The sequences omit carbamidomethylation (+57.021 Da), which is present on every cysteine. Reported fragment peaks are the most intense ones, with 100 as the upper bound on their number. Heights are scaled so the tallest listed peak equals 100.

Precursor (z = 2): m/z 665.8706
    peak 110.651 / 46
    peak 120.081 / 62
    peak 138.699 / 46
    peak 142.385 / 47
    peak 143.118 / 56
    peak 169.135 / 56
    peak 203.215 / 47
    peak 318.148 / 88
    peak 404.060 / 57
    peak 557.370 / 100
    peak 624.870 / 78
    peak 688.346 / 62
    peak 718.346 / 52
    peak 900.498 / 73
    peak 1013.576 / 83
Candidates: {"GIM(ox)LEDVPSLLK": "90%"}
Mods: oxidation on M3; Molecular formula: C59H103N13O19S; Calculated monoisotopic mass: 1329.7214 Da; Intensity explained: 42%; Backbone bonds with an ion: 3 of 11; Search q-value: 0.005; Protein: Ferredoxin--nitrite reductase, chloroplastic (Nii1, Q8LSZ5); Position in protein: 197-208; Taxon: Physcomitrium patens; Observed mass: 1329.727 Da; Residues the ladder does not order: G1-M3, E5-V7, P8-K12
Peak annotations:
a2	143.12
b3	318.15
y5	557.37
y8	900.50
y9	1013.58

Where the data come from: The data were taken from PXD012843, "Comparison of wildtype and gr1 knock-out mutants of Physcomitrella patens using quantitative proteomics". In terms of species, the sample is from Physcomitrium patens. The sample: material: protonema; treatment: high light; time: 1 h; mixed genotypes: wild type background (plastid roGFP2 sensor line) and gr1 knockout. Digestion protease: trypsin. Fragment spectra were generated by HCD and measured on Q Exactive.